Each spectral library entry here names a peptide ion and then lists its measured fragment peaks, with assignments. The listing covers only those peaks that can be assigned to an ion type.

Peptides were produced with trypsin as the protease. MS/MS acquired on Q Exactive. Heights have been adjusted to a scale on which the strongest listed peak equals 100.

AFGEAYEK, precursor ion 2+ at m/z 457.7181
[
* 102.056  2 "immonium E"
* 120.081  100 "immonium F"
* 129.103  10 "y1-H2O"
* 130.087  6 "y1-NH3"
* 136.076  13 "immonium Y"
* 147.113  8 "y1"
* 159.077  3 "internal GE-CO"
* 177.103  1 "internal FG-CO"
* 187.072  12 "internal GE"
* 191.118  36 "a2"
* 201.087  2 "internal EA"
* 205.098  5 "internal FG"
* 207.113  5 "internal AY-CO"
* 219.113  4 "b2"
* 235.108  4 "internal AY"
* 258.110  15 "internal GEA"
* 258.146  12 "y2-H2O"
* 265.119  2 "internal YE-CO"
* 276.157  8 "y2"
* 293.114  3 "internal YE"
* 334.142  1 "internal FGE"
* 364.152  1 "internal EAY"
* 421.172  1 "internal GEAY"
* 439.220  8 "y3"
* 510.259  8 "y4"
* 639.306  2 "y5"
* 696.321  17 "y6"
]
Assignment confidence: 0.99

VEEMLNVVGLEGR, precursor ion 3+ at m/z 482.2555
[
* 102.056  4 "immonium E"
* 104.053  6 "immonium M"
* 112.088  2 "immonium R-NH3"
* 143.118  12 "internal GL-CO"
* 158.092  12 "y1-NH3"
* 171.113  11 "internal GL"
* 175.119  14 "y1"
* 201.124  15 "a2"
* 215.114  3 "y2-NH3"
* 217.136  3 "internal ML-CO"
* 228.136  3 "internal LN"
* 229.119  18 "b2"
* 232.141  18 "y2"
* 245.133  3 "internal ML"
* 259.093  4 "internal EE"
* 261.089  3 "internal EM"
* 344.155  2 "y3-NH3"
* 358.160  18 "b3"
* 359.173  5 "internal MLN"
* 361.183  5 "y3"
* 372.122  2 "internal EEM-H2O"
* 390.130  2 "internal EEM"
* 474.266  4 "y4"
* 489.203  4 "b4"
* 531.291  100 "y5"
* 630.357  26 "y6"
]
Assignment confidence: 0.99